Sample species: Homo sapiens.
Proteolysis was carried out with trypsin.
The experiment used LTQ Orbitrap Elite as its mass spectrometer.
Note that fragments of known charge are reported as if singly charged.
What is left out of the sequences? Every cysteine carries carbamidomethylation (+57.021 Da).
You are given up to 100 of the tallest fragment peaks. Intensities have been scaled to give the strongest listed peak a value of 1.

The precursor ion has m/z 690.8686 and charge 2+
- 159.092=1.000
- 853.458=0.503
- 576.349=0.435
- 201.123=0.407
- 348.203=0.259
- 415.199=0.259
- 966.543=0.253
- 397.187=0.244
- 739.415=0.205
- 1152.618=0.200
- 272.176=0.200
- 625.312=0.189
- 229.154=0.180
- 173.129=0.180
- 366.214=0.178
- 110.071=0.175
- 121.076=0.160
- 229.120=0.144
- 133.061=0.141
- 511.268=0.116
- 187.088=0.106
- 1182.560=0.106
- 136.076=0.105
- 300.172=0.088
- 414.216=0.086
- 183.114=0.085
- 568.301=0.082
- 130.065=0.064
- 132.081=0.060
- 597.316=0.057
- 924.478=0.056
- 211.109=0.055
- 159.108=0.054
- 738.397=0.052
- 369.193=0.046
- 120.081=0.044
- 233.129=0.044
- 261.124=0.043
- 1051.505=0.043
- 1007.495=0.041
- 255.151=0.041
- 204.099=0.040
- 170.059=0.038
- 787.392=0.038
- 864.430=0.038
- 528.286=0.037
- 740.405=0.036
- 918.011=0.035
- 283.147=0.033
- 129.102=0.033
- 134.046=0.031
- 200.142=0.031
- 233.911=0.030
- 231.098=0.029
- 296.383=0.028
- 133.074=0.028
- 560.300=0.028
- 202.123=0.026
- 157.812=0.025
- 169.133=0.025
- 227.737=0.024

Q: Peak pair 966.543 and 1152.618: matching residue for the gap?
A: Observed 186.075, residue mass 186.079, matched to tryptophan (W).

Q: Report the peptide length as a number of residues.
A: 11 residues in total.

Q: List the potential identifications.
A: EVWLNYPLHPL
Posterior probability: 0.99

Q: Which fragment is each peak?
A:
110.07	imm(H)
136.08	imm(Y)
159.09	imm(W)
201.12	a2
211.11	b2-18
229.12	b2
229.15	y2
233.13	internal YP-28
261.12	internal YP
272.18	internal WL-28
300.17	internal WL
348.20	y3-18
366.21	y3
397.19	b3-18
414.22	internal WLN
415.20	b3
511.27	internal YPLH
528.29	b4
568.30	y9-17^2
576.35	y5
625.31	b10^2
739.42	y6
787.39	b6-18
853.46	y7
966.54	y8
1152.62	y9

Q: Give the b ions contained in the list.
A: b2, b3, b4 and b10.

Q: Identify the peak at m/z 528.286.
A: For m/z 528.286, the assignment is b4: the first 4 residues (EVWL), charge 1+.